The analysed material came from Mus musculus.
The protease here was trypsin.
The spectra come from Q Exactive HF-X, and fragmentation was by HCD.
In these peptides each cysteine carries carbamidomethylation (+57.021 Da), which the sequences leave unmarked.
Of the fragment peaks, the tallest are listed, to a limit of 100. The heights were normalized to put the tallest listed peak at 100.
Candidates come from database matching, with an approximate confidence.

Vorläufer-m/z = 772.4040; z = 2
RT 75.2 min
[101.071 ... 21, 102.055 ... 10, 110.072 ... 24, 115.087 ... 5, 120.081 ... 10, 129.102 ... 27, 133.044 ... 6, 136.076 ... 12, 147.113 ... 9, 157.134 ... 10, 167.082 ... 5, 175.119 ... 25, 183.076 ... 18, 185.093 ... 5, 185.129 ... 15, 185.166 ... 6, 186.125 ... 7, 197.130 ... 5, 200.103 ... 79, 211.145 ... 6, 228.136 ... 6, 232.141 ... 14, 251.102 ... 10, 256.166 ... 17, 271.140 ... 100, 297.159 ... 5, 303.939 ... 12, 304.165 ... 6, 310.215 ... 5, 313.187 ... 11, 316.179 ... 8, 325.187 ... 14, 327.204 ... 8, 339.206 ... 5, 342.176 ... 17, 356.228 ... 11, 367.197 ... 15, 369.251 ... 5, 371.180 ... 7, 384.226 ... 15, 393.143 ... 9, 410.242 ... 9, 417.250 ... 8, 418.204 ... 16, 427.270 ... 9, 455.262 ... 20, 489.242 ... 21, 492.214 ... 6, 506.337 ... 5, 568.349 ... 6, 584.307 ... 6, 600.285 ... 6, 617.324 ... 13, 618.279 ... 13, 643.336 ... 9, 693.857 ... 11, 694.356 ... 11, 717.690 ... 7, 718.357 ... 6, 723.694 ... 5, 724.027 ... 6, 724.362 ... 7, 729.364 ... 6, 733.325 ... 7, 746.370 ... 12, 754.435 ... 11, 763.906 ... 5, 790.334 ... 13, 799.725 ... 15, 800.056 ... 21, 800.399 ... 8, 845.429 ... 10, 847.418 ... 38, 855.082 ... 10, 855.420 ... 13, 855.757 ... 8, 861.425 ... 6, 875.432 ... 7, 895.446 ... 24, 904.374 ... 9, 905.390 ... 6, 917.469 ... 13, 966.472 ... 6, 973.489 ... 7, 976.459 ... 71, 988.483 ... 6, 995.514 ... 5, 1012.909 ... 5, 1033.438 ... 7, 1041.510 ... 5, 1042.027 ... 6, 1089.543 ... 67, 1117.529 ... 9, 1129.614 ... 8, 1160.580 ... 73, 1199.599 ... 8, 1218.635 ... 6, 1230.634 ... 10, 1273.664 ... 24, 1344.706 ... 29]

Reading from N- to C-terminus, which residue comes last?
Arginine, i.e. R.

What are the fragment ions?
  271.14 b3
  200.10 b2
  1160.58 y10
  976.46 y8
  1089.54 y9
  847.42 y7
  1344.71 y12
  175.12 y1
  1273.66 y11
  101.07 immonium Q
  455.26 b5
  183.08 b2-NH3
  256.17 internal ALA
  185.13 internal AL
  384.23 b4
  367.20 b4-NH3
  617.32 y5
  746.37 y6
  313.19 internal QAL
  356.23 a4
  102.06 immonium E
  157.13 internal AL-CO
  427.27 a5
  417.25 y3
  568.35 b6
  304.17 y2
  369.25 internal ALAI

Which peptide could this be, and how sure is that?
AQALAIETEAELER
Confidence in the match: 0.99
Likely also present: DYNVQIKFPDREENPVHSVEPSIQENGDEAGEGR (5+, m/z 771.76): y2 232.14, b3 393.14, y4 418.20, y5 489.24, y8 790.33, y9 904.37